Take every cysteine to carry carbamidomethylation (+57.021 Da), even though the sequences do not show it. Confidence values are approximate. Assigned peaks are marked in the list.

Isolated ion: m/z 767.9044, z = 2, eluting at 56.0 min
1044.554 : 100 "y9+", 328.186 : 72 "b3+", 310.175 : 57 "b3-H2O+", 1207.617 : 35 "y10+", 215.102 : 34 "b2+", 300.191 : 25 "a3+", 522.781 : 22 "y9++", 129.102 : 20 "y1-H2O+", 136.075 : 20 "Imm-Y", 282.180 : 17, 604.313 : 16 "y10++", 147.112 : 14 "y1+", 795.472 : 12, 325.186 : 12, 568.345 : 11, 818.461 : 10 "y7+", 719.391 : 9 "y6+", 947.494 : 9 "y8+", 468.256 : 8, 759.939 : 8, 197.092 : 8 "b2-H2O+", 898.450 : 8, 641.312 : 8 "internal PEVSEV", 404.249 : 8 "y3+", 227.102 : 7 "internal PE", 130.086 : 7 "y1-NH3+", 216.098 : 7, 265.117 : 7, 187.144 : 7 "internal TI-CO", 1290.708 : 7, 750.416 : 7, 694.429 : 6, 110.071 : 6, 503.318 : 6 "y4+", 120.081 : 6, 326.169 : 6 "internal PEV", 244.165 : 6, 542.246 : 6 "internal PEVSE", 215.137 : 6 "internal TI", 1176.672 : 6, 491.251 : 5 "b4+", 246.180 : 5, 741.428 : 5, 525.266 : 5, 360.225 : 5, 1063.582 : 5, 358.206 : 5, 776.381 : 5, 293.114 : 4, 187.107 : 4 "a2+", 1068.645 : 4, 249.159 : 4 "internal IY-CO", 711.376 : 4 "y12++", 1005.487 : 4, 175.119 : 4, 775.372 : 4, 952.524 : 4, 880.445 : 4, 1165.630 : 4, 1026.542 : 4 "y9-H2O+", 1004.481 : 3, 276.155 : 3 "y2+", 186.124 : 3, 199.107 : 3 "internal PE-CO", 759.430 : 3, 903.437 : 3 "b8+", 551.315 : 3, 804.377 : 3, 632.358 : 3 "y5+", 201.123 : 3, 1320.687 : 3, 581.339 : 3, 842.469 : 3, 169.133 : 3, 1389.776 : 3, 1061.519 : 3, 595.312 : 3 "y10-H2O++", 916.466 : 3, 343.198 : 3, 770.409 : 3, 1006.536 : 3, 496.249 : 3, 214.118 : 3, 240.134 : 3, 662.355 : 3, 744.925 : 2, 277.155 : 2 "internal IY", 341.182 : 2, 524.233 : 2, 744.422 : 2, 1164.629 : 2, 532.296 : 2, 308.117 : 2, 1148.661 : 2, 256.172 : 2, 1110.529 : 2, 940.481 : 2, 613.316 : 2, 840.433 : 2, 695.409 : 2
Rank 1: (+42.01)-ATIYPEVSEVKEK
How sure: very high, 99%
Modifications: acetylation on the N-terminus
Formula: C69H111N15O24
Precursor error: +1.0 ppm
Bond coverage: 12 of 12
Protein's organism: Nasonia vitripennis
Observed mass: 1533.794 Da

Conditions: Taxonomy: Nasonia vitripennis. Digestion protease: trypsin. Instrument | Q Exactive HF.